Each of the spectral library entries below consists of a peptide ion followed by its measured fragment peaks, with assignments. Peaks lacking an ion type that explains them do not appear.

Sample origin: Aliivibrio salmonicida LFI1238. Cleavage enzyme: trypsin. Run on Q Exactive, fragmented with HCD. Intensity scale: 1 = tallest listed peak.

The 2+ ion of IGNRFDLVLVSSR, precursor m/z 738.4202
• 175.1188=1.00 [y1]
• 773.4870=0.91 [y7]
• 703.3510=0.89 [b6]
• 729.9113=0.88 [precursor-17^2]
• 729.4137=0.57 [precursor-18^2]
• 1035.5826=0.40 [y9]
• 561.3344=0.40 [y5]
• 915.5040=0.39 [b8]
• 1028.5889=0.39 [b9]
• 332.1560=0.38 [y3-17]
• 158.0923=0.37 [y1-17]
• 349.1823=0.34 [y3]
• 888.5129=0.32 [y8]
• 441.2557=0.28 [b4]
• 120.0808=0.26 [F immonium]
• 245.1241=0.25 [y2-17]
• 1127.6559=0.22 [b10]
• 112.0871=0.22 [R-17 immonium]
• 816.4363=0.22 [b7]
• 448.2505=0.20 [y4]
• 660.4030=0.20 [y6]
• 213.1595=0.16 [int(LV)]
• 686.3259=0.14 [b6-17]
• 171.1126=0.13 [b2]
Chance of being right: 99%

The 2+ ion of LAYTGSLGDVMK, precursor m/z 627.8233
• 136.0757=1.00 [Y immonium]
• 157.1335=0.34 [a2]
• 185.1284=0.30 [b2]
• 129.1023=0.26 [y1-18]
• 806.4070=0.18 [y8]
• 147.1127=0.15 [y1]
• 237.1233=0.13 [int(YT-28)]
• 907.4552=0.12 [y9]
• 265.1180=0.09 [int(YT)]
• 130.0863=0.09 [y1-17]
• 278.1529=0.08 [y2]
• 549.2698=0.07 [y5]
• 377.2209=0.05 [y3]
• 1070.5162=0.05 [y10]
• 207.1127=0.05 [int(AY-28)]
• 315.1656=0.04 [int(GSLG)]
• 104.0532=0.04 [M immonium]
• 348.1905=0.04 [b3]
• 662.3552=0.04 [y6]
• 235.1078=0.03 [int(AY)]
• 749.3893=0.03 [y7]
Chance of being right: 99%

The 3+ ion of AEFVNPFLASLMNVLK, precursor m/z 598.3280
• 201.0868=1.00 [b2]
• 173.0920=0.96 [a2]
• 875.5011=0.84 [y8]
• 604.3484=0.70 [y5]
• 804.4645=0.61 [y7]
• 561.2661=0.59 [b5]
• 217.1334=0.57 [int(PF-28)]
• 348.1552=0.51 [b3]
• 988.5848=0.43 [y9]
• 219.1491=0.37 [int(FV-28)]
• 260.1966=0.37 [y2]
• 245.1283=0.34 [int(PF)]
• 473.3078=0.34 [y4]
• 246.0904=0.33 [int(MN)]
• 359.1726=0.31 [int(NPF)]
• 345.1586=0.31 [int(MNV)]
• 361.1868=0.29 [int(FVN)]
• 717.4318=0.28 [y6]
• 658.3179=0.26 [b6]
• 247.1440=0.26 [int(FV)]
• 214.1183=0.25 [int(VN)]
• 147.1127=0.23 [y1]
• 358.2117=0.21 [int(PFL)]
• 458.2407=0.21 [int(FVNP)]
• 447.2242=0.20 [b4]
Chance of being right: 99%

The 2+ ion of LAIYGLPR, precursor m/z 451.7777
• 86.0969=1.00 [L/I immonium]
• 185.1284=0.24 [b2]
• 157.1335=0.21 [a2]
• 442.2769=0.18 [y4]
• 605.3401=0.16 [y5]
• 136.0757=0.08 [Y immonium]
• 255.1449=0.08 [y2-17]
• 249.1595=0.07 [int(IY-28)]
• 718.4249=0.05 [y6]
• 70.0658=0.04 [P immonium]
• 143.1179=0.04 [int(GL-28)]
• 272.1715=0.03 [y2]
• 175.1189=0.03 [y1]
• 298.2124=0.02 [b3]
• 277.1543=0.02 [int(IY)]
• 789.4626=0.01 [y7]
• 303.1730=0.01 [y5^2]
• 171.1126=0.01 [int(GL)]
• 334.1761=0.01 [int(IYG)]
• 385.2556=0.01 [y3]
Chance of being right: 99%